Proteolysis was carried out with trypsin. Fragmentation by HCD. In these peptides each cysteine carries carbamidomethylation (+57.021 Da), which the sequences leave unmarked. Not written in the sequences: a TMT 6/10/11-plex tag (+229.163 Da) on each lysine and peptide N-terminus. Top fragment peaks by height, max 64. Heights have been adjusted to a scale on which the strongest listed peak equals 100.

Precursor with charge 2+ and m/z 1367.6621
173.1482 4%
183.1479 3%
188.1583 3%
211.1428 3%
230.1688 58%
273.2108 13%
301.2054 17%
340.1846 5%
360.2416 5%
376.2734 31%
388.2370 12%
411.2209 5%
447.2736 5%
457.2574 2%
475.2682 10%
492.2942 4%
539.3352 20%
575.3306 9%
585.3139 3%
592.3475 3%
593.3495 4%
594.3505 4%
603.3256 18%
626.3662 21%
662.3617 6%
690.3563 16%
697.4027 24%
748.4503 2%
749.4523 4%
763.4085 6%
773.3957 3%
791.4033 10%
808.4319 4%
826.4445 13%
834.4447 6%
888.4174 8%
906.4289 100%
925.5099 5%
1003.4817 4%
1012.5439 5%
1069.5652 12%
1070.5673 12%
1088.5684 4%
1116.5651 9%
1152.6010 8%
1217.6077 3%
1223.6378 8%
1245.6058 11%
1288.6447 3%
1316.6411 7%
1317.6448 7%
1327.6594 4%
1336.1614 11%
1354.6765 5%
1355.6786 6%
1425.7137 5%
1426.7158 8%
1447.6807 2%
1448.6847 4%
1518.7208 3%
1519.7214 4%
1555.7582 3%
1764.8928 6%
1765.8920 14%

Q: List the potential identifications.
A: ASSQSTDPLEAMAM[+15.9949]GSVEASYK, secure

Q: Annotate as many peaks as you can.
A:
* 376.2734 = y1
* 539.3352 = y2
* 626.3662 = y3
* 697.4027 = y4
* 826.4445 = y5
* 925.5099 = y6
* 1012.5439 = y7
* 1069.5652 = y8
* 301.2054 = b1
* 388.2370 = b2
* 475.2682 = b3
* 603.3256 = b4
* 690.3563 = b5
* 791.4033 = b6
* 906.4289 = b7
* 1003.4817 = b8
* 1116.5651 = b9
* 1245.6058 = b10
* 1316.6411 = b11
* 1447.6807 = b12
* 1518.7208 = b13
* 808.4319 = y5-H2O
* 1152.6010 = y9-CH4SO
* 1223.6378 = y10-CH4SO
* 1354.6765 = y11-CH4SO
* 1425.7137 = y12-CH4SO
* 1764.8928 = y15-CH4SO
* 457.2574 = b3-H2O
* 585.3139 = b4-H2O
* 773.3957 = b6-H2O
* 888.4174 = b7-H2O
* 273.2108 = a1
* 360.2416 = a2
* 447.2736 = a3
* 575.3306 = a4
* 662.3617 = a5
* 763.4085 = a6
* 1088.5684 = a9
* 1217.6077 = a10
* 1288.6447 = a11
* 183.1479 = internal PL-CO
* 211.1428 = internal PL
* 340.1846 = internal PLE
* 411.2209 = internal PLEA
* 230.1688 = intact tag
* 1070.5673 = y8 isotope
* 1317.6448 = b11 isotope
* 1355.6786 = y11-CH4SO isotope
* 1426.7158 = y12-CH4SO isotope
* 1448.6847 = b12 isotope
* 1519.7214 = b13 isotope